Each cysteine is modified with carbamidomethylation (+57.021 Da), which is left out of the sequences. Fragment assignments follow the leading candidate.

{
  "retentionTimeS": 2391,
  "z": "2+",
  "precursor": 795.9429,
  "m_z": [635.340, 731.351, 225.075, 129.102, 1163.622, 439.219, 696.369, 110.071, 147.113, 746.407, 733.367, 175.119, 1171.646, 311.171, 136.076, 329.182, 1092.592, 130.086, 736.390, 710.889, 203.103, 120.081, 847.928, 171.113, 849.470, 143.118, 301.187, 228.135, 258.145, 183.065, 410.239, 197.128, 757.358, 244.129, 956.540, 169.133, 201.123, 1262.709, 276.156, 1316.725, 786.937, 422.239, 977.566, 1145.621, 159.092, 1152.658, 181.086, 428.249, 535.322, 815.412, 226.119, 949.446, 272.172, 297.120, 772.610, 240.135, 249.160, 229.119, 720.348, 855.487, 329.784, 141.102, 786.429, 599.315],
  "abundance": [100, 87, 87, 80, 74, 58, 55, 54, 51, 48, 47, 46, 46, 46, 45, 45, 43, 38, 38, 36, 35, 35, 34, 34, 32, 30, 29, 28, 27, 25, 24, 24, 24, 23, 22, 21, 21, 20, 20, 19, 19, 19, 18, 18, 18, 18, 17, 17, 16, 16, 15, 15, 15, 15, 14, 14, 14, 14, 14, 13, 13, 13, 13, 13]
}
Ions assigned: [(147.113, "y1 +K"), (276.156, "y2 +E"), (439.219, "y3 +Y"), (635.340, "y5 +PV"), (736.390, "y6 +T"), (849.470, "y7 +L"), (977.566, "y8 +K"), (1092.592, "y9 +D"), (1163.622, "y10 +A"), (1262.709, "y11 +V"), (710.889, "y13(2+) +GT"), (746.407, "y14(2+) +A"), (171.113, "b2 +VA"), (228.135, "b3 +G"), (329.182, "b4 +T"), (428.249, "b5 +V"), (855.487, "b9"), (956.540, "b10 +T"), (1152.658, "b12 +PV"), (129.102, "y1-18"), (130.086, "y1-17"), (258.145, "y2-18"), (1145.621, "y10-18"), (311.171, "b4-18"), (410.239, "b5-18"), (143.118, "a2"), (301.187, "a4"), (786.937, "parent-18(2+)"), (169.133, "int. PV-28"), (197.128, "int. PV"), (201.123, "int. TV"), (244.129, "int. DK"), (136.076, "imm(Y)")]
Best candidate: VAGTVADKLTPVYEK [0.99]
Modifications: none
Molecular formula: C72H119N17O23
Monoisotopic mass: 1589.8665 Da
Mass error: +3.0 ppm
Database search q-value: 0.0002
Precursor neutral mass: 1589.871 Da
Residues the ladder does not order: P11-V12

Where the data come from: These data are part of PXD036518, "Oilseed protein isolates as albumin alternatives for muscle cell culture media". Sample conditions: organism: Brassica napus; material: rapeseed protein isolate; extract: alkaline extraction, acid precipitation, soluble at pH 7.2, ultrafiltration 3 kDa. Peptides were produced with trypsin as the protease. Fragmentation: HCD; instrument: Orbitrap Exploris 480.